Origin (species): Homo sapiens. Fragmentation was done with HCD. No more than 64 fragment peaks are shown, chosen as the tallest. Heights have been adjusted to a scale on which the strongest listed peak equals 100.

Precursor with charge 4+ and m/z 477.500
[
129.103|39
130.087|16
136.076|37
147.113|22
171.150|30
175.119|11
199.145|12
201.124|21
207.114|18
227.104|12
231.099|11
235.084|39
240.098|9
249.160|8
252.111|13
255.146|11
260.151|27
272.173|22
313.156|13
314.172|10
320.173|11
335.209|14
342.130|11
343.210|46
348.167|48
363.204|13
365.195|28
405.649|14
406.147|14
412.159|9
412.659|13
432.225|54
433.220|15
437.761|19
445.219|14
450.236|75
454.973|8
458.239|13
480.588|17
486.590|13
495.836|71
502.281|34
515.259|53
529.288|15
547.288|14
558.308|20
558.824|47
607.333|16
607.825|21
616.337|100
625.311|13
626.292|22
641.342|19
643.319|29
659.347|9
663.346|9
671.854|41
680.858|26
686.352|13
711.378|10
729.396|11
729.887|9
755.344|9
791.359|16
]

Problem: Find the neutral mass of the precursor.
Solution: 1905.971 Da, from (m/z − 1.00728) × 4.

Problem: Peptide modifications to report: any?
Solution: No reportable modification.

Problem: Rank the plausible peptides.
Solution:
- KAYSPEDLEERKNSLK, 90%

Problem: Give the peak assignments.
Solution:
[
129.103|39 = y1-H2O
130.087|16 = y1-NH3
136.076|37 = Imm-Y
147.113|22 = y1
171.150|30 = unknown
175.119|11 = unknown
199.145|12 = unknown
201.124|21 = internal SL
207.114|18 = unknown
227.104|12 = internal PE
231.099|11 = unknown
235.084|39 = unknown
240.098|9 = unknown
249.160|8 = y6 3+
252.111|13 = unknown
255.146|11 = unknown
260.151|27 = unknown
272.173|22 = unknown
313.156|13 = unknown
314.172|10 = unknown
320.173|11 = unknown
335.209|14 = a3
342.130|11 = internal PED
343.210|46 = unknown
348.167|48 = unknown
363.204|13 = b3
365.195|28 = unknown
405.649|14 = unknown
406.147|14 = unknown
412.159|9 = unknown
412.659|13 = unknown
432.225|54 = b4-H2O
433.220|15 = unknown
437.761|19 = y7 2+
445.219|14 = unknown
450.236|75 = b4
454.973|8 = unknown
458.239|13 = unknown
480.588|17 = unknown
486.590|13 = y12 3+
495.836|71 = unknown
502.281|34 = y8 2+
515.259|53 = unknown
529.288|15 = unknown
547.288|14 = b5
558.308|20 = unknown
558.824|47 = y9 2+
607.333|16 = y10-H2O 2+
607.825|21 = y10-NH3 2+
616.337|100 = y10 2+
625.311|13 = unknown
626.292|22 = unknown
641.342|19 = unknown
643.319|29 = unknown
659.347|9 = unknown
663.346|9 = unknown
671.854|41 = y11-H2O 2+
680.858|26 = y11 2+
686.352|13 = unknown
711.378|10 = unknown
729.396|11 = unknown
729.887|9 = unknown
755.344|9 = unknown
791.359|16 = b7
]

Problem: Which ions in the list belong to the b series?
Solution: b3, b4, b5 and b7.

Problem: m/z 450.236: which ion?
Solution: For m/z 450.236, the assignment is b4: the first 4 residues (KAYS), charge 1+.

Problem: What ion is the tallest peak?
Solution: m/z 616.337 corresponds to y10 2+, i.e. the last 10 residues (DLEERKNSLK), charge 2+.

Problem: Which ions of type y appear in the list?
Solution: y1, y6, y7, y8, y9, y10, y11 and y12.